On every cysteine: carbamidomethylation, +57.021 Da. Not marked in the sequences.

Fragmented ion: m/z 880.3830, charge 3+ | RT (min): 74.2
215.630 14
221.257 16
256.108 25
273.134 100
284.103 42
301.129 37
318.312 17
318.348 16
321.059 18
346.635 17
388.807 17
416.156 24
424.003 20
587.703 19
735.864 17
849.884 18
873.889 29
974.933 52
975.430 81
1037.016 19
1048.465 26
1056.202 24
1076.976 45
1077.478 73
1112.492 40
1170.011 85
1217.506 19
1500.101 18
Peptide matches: {"NWDAGFGEPGASNNPCSETYRGPR": "60%"}
Labelled peaks: 273.134 a2+, 284.103 b2-NH3+, 301.129 b2+, 416.156 b3+, 974.933 y18++, 975.430 y18++ iso1, 1048.465 y19++, 1076.976 y20++, 1077.478 y20++ iso1, 1112.492 y21++, 1170.011 y22++

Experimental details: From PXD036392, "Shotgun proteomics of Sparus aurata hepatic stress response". This one is from Sparus aurata. Sample conditions: material: liver; trial: overcrowding; time: 54 days. Digestion protease: trypsin. Measurements were performed with Q Exactive as the instrument.